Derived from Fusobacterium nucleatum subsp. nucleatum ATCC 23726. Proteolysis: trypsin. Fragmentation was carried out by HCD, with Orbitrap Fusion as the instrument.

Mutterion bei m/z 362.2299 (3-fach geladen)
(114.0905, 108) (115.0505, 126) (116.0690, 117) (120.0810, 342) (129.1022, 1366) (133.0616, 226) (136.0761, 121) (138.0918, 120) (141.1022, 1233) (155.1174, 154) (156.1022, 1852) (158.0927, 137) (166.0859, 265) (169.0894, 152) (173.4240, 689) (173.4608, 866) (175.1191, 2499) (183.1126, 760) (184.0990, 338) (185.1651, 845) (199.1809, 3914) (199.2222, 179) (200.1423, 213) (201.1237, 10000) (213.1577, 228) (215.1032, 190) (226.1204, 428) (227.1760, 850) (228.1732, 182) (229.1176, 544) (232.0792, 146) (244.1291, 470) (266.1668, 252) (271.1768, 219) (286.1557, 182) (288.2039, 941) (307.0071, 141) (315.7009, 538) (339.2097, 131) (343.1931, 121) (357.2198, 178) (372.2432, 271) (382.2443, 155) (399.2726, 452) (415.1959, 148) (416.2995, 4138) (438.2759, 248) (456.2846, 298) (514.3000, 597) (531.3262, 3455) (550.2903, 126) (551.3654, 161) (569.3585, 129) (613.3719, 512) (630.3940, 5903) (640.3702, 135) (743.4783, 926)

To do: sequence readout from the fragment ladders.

The neutral mass of the precursor (m/z 362.2299, 3+) is 1083.668 Da.

Series: y; read from: C-terminus; start: water plus a proton (19.018):
y1 175.1191: +156.1013 = R
y2 288.2039: +113.0848 = L/I
y3 416.2995: +128.0956 = K
y4 531.3262: +115.0267 = D
y5 630.3940: +99.0678 = V
y6 743.4783: +113.0843 = L/I
What remains between the final y ion and the whole peptide (MH+)? 341.20 = an open gap

These singly charged ions give only part of the sequence: <341.20>LVDKLR. L stands for leucine or isoleucine, which have the same mass.

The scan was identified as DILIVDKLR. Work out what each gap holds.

DIL weighs 341.195, for the gap of 341.20.
Its calculated mass is 1083.665 Da, and the precursor gives 1083.668.

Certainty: firm
Fragment matches:
y1	175.1191
y2	288.2039
y3	416.2995
y4	531.3262
y4++	266.1668
y5	630.3940
y5++	315.7009
y6	743.4783
y6++	372.2432
b2	229.1176
y1-NH3	158.0927
y2-NH3	271.1768
y3-NH3	399.2726
y3-NH3++	200.1423
y4-NH3	514.3000
y5-NH3	613.3719
a2	201.1237
internal IL-CO	199.1809
internal VD	215.1032
internal IL	227.1760
internal DK	244.1291
internal IVDK	456.2846